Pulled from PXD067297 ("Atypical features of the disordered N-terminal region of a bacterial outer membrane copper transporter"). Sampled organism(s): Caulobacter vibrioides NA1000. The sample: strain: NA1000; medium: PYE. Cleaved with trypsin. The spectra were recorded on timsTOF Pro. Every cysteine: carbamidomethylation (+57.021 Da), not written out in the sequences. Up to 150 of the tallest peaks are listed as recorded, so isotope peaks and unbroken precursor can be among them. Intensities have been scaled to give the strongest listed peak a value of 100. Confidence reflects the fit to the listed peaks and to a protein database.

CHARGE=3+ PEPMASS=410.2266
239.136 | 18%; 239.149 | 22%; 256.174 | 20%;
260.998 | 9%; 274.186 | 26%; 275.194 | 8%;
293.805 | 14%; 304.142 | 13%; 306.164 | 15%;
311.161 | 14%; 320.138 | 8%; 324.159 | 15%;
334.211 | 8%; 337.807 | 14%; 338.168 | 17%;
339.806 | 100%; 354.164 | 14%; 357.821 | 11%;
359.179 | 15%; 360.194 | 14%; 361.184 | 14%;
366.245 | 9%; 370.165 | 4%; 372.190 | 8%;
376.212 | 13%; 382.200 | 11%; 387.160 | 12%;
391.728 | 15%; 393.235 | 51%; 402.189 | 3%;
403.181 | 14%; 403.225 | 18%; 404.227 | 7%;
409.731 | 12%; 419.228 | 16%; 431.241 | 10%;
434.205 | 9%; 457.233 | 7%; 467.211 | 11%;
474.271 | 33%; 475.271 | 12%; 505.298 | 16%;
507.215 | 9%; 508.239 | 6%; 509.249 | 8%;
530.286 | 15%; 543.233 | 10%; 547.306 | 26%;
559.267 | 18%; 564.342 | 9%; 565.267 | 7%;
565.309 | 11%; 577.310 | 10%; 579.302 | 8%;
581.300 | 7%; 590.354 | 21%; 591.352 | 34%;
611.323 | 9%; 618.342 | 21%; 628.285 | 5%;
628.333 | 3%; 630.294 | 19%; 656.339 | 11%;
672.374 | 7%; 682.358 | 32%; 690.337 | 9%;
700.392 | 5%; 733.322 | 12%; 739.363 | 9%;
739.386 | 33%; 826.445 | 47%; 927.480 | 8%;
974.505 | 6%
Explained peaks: 393.235 (b_3); 826.445 (b_8); 739.386 (y_7); 474.271 (y_4); 682.358 (y_6); 274.186 (y_2); 547.306 (b_5); 239.149 (b_2-NH3); 618.342 (b_6); 590.354 (a_6); 256.174 (b_2); 403.225 (y_3); 306.164 (y_5^2+); 530.286 (b_5-NH3); 361.184 (y_7-H2O^2+); 376.212 (b_3-NH3); 475.271 (y_4 13C); 565.309 (y_10^2+); 611.323 (y_5); 457.233 (y_4-NH3); 404.227 (y_3 13C)
Sequences that fit:
* VRHPGAHAEVR - 0.99
Calculated mass: 1227.6585 Da | Bonds covered: 9 of 10 | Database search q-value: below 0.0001 | Protein match: FeS assembly protein SufD (sufD, A0A0H3C7S9) | Location: 179-189